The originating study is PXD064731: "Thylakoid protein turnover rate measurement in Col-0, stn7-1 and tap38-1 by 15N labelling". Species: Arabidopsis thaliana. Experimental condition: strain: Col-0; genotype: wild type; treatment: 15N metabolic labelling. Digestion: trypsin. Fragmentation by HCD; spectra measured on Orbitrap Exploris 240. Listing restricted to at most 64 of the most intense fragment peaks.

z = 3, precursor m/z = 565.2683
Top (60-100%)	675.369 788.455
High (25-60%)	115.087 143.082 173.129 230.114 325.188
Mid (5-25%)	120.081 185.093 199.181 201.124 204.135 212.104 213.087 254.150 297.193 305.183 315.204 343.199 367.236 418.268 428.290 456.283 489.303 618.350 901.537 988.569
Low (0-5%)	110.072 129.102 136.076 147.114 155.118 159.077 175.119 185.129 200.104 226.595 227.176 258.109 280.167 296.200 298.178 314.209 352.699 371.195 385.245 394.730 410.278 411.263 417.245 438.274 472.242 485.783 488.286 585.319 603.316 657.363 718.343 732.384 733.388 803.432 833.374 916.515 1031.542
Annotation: 175.119 = y1 +R, 417.245 = y3 +LE, 488.286 = y4 +A, 603.316 = y5 +D, 718.343 = y6 +D, 833.374 = y7 +D, 585.319 = b4, 732.384 = b5 +F, 120.081 = imm F
Possible peptides:
- LREWFEDDDALER (0.90)
Theoretical neutral mass: 1692.7744 Da
Error: +5.1 ppm
Intensity explained: 6%
Cleavages seen: 8 of 12
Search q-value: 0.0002
Precursor neutral mass: 1692.783 Da
Order not fixed by the main ion series: L1-W4, L11-E12